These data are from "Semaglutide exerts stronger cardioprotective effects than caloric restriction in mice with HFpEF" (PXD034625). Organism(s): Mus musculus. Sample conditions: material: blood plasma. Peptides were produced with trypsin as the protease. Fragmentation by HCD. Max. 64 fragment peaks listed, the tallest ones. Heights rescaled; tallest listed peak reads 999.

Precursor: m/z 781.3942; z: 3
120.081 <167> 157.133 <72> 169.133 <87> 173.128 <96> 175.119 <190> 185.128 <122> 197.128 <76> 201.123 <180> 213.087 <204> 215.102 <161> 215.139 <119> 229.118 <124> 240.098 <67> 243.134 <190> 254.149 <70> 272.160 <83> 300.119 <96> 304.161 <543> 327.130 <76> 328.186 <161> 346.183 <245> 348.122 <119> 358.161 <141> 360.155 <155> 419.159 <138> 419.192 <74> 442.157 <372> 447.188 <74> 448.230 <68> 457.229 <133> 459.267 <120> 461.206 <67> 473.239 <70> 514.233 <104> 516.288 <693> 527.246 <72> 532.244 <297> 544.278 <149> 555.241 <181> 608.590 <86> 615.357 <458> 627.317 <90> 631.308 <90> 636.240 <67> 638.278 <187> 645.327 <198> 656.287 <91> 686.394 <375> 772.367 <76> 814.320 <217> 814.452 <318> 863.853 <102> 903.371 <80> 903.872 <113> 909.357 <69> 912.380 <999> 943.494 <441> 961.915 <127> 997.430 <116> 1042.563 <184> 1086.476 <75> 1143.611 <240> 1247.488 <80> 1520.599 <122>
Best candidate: IASMEIPNDDITVEQAVGLGNR, probability 0.99
PTMs: none | Molecular formula: C98H164N28O36S | Intensity explained: 49% | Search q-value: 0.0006 | Order not shown by the fragments: I1-A2, M4-E5, P7-D10, G20-N21
Ion assignments: 157.13 [a2], 175.12 [y1], 185.13 [b2], 254.15 [b3-H2O], 272.16 [b3], 327.13 [PND internal], 346.18 [y3], 348.12 [SME internal], 419.16 [ASME internal], 442.16 [PNDD internal], 459.27 [y4], 461.21 [SMEI internal], 514.23 [b5-H2O], 516.29 [y5], 532.24 [b5], 555.24 [PNDDI internal], 615.36 [y6], 627.32 [b6-H2O], 645.33 [b6], 656.29 [PNDDIT internal], 686.39 [y7], 814.45 [y8], 943.49 [y9], 1042.56 [y10], 1086.48 [b10], 1143.61 [y11]